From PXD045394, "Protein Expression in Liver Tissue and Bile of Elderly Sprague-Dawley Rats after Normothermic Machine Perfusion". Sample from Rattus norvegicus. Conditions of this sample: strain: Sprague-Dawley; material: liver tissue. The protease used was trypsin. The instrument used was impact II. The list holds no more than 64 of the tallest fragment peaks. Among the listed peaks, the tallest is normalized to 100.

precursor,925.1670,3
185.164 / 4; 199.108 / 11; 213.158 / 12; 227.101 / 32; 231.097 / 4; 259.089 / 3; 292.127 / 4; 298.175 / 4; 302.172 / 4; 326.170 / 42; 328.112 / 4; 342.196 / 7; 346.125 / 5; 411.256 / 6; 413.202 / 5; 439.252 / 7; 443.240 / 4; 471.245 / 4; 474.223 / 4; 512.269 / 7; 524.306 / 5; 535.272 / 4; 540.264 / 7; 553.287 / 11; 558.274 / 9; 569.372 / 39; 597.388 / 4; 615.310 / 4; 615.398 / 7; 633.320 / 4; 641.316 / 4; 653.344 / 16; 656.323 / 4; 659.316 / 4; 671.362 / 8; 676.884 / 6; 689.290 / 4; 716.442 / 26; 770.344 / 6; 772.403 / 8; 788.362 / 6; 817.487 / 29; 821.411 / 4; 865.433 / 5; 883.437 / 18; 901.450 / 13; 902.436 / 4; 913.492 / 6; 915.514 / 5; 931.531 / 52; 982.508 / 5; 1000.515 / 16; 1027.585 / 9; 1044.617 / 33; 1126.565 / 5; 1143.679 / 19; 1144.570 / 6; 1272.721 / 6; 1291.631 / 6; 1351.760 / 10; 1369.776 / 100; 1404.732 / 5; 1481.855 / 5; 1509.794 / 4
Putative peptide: LVEESLTEVSGFIPEVLNTFPALLR (almost certain, 99%)
Mods: none | Molecular formula: C128H205N29O39 | Explained intensity: 81% | Bond coverage: 18 of 24 | Source protein: Cytochrome P450 2D1 (Cyp2d1, P10633) | Organism: Rattus norvegicus | Observed mass: 2772.479 Da
Peak identities: 185.164: a2, 199.108: int(PE-CO), 213.158: b2, 227.101: int(PE), 231.097: int(TE), 292.127: int(SGF), 326.170: int(PEV), 328.112: int(EES-H2O), 342.196: b3, 346.125: int(EES), 439.252: int(IPEV), 471.245: b4, 540.264: b5-H2O, 558.274: b5, 569.372: y5, 653.344: b6-H2O, 671.362: b6, 676.884: y12-NH3++, 716.442: y6, 772.403: b7, 817.487: y7, 883.437: b8-H2O, 901.450: b8, 931.531: y8, 982.508: b9-H2O, 1000.515: b9, 1027.585: y9-NH3, 1044.617: y9, 1126.565: b11-H2O, 1143.679: y10, 1144.570: b11, 1272.721: y11, 1291.631: b12, 1351.760: y12-H2O, 1369.776: y12, 1404.732: b13